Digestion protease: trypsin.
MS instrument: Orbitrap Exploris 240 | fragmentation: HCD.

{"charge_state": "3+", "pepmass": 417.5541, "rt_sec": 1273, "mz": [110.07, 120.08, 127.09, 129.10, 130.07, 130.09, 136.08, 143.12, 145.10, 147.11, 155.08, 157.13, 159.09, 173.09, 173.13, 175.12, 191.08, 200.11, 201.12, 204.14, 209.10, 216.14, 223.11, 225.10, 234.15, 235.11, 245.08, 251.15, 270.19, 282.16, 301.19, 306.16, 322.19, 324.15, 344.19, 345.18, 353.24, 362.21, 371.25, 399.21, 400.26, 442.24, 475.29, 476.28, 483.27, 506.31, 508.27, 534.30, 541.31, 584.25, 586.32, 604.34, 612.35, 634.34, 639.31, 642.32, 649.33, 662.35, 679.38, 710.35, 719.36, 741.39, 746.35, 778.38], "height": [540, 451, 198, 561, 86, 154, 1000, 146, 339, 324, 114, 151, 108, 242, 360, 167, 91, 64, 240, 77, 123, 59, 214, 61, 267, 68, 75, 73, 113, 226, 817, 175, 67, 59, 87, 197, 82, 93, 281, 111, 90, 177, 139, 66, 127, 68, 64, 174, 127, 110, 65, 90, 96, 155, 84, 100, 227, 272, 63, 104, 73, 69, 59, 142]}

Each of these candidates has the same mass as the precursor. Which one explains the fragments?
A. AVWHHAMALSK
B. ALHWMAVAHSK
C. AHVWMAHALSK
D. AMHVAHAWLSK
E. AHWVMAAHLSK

B
How many b and y ions does each candidate match? 2 for A, 9 for B, 3 for C, 4 for D and 3 for E.

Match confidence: 0.99
Ion assignments:
Imm-H: 110.07
y1-H2O: 129.10
y1-NH3: 130.09
y1: 147.11
a2: 157.13
Imm-W: 159.09
y2-H2O: 216.14
y2: 234.15
b3: 322.19
y4: 442.24
b4: 508.27
y5: 541.31
y6: 612.35
b5: 639.31
b6: 710.35